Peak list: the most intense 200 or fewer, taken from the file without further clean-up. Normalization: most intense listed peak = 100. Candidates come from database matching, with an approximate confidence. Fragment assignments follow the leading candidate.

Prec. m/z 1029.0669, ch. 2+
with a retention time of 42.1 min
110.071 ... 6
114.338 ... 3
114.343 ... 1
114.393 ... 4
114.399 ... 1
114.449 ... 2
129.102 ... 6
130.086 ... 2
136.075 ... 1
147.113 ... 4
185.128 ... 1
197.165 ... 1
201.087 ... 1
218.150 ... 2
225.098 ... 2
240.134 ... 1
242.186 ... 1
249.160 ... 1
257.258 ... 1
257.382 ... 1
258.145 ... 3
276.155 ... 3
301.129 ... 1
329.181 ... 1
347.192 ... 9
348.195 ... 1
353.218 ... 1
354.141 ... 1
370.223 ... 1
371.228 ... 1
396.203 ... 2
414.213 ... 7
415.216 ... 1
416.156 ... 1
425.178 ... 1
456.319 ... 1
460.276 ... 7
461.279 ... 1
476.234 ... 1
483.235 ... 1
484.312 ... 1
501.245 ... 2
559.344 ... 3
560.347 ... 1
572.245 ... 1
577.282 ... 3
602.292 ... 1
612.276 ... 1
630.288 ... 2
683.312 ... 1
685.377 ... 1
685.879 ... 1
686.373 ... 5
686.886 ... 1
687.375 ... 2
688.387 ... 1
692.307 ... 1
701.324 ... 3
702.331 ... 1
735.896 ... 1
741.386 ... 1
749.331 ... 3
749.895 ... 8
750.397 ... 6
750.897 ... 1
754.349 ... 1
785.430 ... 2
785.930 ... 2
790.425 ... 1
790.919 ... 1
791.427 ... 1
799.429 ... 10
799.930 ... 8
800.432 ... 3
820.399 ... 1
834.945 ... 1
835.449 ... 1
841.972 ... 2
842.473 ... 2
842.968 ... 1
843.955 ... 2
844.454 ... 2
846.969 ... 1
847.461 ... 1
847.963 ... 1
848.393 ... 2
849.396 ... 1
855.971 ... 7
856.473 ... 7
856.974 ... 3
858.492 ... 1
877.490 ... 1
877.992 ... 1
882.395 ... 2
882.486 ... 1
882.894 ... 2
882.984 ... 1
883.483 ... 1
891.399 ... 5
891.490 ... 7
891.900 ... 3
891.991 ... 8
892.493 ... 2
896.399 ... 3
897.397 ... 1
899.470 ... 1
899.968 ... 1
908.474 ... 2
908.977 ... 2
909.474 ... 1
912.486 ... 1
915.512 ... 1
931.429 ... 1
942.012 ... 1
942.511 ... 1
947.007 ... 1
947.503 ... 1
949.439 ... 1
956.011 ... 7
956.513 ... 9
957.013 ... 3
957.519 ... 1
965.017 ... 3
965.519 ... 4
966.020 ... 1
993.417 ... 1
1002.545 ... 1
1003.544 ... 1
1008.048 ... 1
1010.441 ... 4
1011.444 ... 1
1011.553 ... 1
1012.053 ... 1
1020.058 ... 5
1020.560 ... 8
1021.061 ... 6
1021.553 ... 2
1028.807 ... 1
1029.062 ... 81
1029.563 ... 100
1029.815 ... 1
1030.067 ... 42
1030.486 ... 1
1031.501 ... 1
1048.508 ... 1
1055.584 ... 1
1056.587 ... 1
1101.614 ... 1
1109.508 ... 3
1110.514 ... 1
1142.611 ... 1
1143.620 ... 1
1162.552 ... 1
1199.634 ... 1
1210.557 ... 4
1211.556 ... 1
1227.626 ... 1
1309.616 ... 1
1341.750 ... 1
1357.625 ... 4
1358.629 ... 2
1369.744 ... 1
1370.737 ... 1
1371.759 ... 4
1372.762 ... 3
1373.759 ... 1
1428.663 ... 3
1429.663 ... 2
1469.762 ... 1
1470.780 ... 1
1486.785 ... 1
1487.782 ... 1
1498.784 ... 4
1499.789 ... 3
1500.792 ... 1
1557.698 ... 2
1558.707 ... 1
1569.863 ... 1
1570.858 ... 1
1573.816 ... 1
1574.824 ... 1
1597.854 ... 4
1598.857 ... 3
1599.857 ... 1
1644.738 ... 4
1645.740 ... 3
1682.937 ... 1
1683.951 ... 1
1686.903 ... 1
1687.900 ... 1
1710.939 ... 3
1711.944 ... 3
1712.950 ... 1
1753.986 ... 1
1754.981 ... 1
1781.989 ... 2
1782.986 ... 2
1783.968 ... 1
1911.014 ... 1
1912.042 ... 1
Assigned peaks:
y1 147.113
y2 276.155
y3 347.192
y4 460.276
y5 559.344
y6 688.387
y8 858.492
y9 915.512
y10 1002.545
y11 1101.614
y13 1371.759
y14 1486.785
y15 1573.816
y16 1686.903
y16^2+ 843.955
y17^2+ 908.474
y18^2+ 965.017
b2 242.186
b3 371.228
b4 484.312
b6 686.373
b8 956.513
b9 1055.584
b10 1142.611
b11 1199.634
b13 1369.744
b13^2+ 685.377
b14 1498.784
b14^2+ 749.895
b15 1597.854
b15^2+ 799.429
b16 1710.939
b16^2+ 855.971
b17 1781.989
b17^2+ 891.490
b18 1911.014
b18^2+ 956.011
y1-18 129.102
y1-17 130.086
y2-18 258.145
y3-18 329.181
y14-17 1469.762
y16-18^2+ 834.945
y17-18^2+ 899.470
b3-18 353.218
b14-17^2+ 741.386
b15-18^2+ 790.425
b15-17^2+ 790.919
b16-18^2+ 846.969
b16-17^2+ 847.461
b17-18^2+ 882.486
b17-17^2+ 882.984
b18-18^2+ 947.007
b18-17^2+ 947.503
a4 456.319
a13 1341.750
a14 1470.780
a15 1569.863
a16 1682.937
a17 1753.986
p-18^2+ 1020.058
p-17^2+ 1020.560
p^2+ 1029.062
LA internal 185.128
AE internal 201.087
y3 iso1 348.195
y4 iso1 461.279
y5 iso1 560.347
b13^2+ iso1 685.879
b6 iso1 687.375
b14^2+ iso1 750.397
b14^2+ iso2 750.897
b15-17^2+ iso1 791.427
b15^2+ iso1 799.930
b15^2+ iso2 800.432
y16-18^2+ iso1 835.449
y16^2+ iso1 844.454
b16-17^2+ iso1 847.963
b16^2+ iso1 856.473
b16^2+ iso2 856.974
b17-17^2+ iso1 883.483
b17^2+ iso1 891.991
b17^2+ iso2 892.493
y17-18^2+ iso1 899.968
y17^2+ iso1 908.977
y17^2+ iso2 909.474
b8 iso1 957.519
y18^2+ iso1 965.519
y18^2+ iso2 966.020
y10 iso1 1003.544
p-17^2+ iso1 1021.061
p^2+ iso1 1029.563
p^2+ iso2 1030.067
b9 iso1 1056.587
b10 iso1 1143.620
b13 iso1 1370.737
y13 iso1 1372.762
y13 iso2 1373.759
y14 iso1 1487.782
b14 iso1 1499.789
b14 iso2 1500.792
a15 iso1 1570.858
y15 iso1 1574.824
b15 iso1 1598.857
b15 iso2 1599.857
a16 iso1 1683.951
y16 iso1 1687.900
b16 iso1 1711.944
b16 iso2 1712.950
a17 iso1 1754.981
b17 iso1 1782.986
Potential peptides:
#1 KLELSDNRVSGGLEVLAEK (prob. 99%)
Calculated mass: 2056.1164 Da
Bonds covered: 16 of 18
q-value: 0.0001
From protein: Acidic leucine-rich nuclear phosphoprotein 32 family member A (ANP32A, P39687)
Location: 68-86
Probably co-isolated: LYHSEAFTVNFGDTEEAK (2+, m/z 1029.48): y2 218.150, b3 414.213, y4 476.234, b4 501.245, y5 577.282, b5 630.288, y6 692.307, b6 701.324, y7 749.331, b7 848.393, y8 896.399, b8 949.439, y9 1010.441, b9 1048.508, y10 1109.508, b10 1162.552, y11 1210.557, b11 1309.616, y12 1357.625, y13 1428.663, y14 1557.698, y15 1644.738

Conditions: The sample derives from Homo sapiens. Sample details: material: right atrium biopsy; clinical group: mitral valve regurgitation; fraction: 2. Protease for the digest: trypsin. Instrument = Q Exactive; fragmentation = HCD.